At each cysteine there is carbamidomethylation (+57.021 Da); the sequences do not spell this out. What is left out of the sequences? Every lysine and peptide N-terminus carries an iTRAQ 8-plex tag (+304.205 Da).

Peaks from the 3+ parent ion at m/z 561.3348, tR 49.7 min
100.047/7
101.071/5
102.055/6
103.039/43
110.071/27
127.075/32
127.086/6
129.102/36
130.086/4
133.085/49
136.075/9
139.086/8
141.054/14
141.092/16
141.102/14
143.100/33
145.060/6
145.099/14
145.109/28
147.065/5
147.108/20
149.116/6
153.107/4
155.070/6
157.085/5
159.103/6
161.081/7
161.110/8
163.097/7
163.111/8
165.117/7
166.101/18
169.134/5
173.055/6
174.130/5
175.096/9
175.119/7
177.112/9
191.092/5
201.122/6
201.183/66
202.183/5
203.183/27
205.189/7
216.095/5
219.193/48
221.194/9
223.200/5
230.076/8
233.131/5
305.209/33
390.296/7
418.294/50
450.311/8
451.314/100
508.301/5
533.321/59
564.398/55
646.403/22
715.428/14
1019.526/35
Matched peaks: y1 +K (451.314), y2 +L (564.398), b1 +I (418.294), b2 +D (533.321), b3 +L (646.403), b8 (1019.526), b4-H2O (715.428), a1 (390.296), int(GDG) (230.076), intact tag (305.209)
Best hit: IDLSGDGGVLK (high)
PTMs: only the fixed ones
Molecular formula: C60[13C]14H128N18[15N]2O23
Calculated mass: 1680.9872 Da
Precursor error: -2.7 ppm
Cleavages seen: 6 of 10
Protein match: FK506-binding protein 59 (Fkbp59, Q9VL78)
Residues: 7-17
Species: Drosophila melanogaster
Measured neutral mass: 1680.983 Da
Stretches of unproven order: S4-G8

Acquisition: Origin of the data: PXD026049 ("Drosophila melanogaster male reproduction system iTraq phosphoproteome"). The sample originates from Drosophila melanogaster. Male reproductive systems (testis, accessory gland, ejaculatory duct and bulb) dissected; proteins extracted, digested, iTRAQ-labelled, phosphopeptides enriched with TiO2; LC-MS/MS on Q Exactive HF. Recorded for this sample: material: male reproductive system (testis, accessory gland, ejaculatory duct, ejaculatory bulb); extract: TiO2 phosphopeptide enrichment; mixed conditions: Wolbachia wMel-infected and uninfected males, 3 replicates each. Cleaved with trypsin. For these measurements the instrument was Q Exactive HF and fragmentation was done by HCD.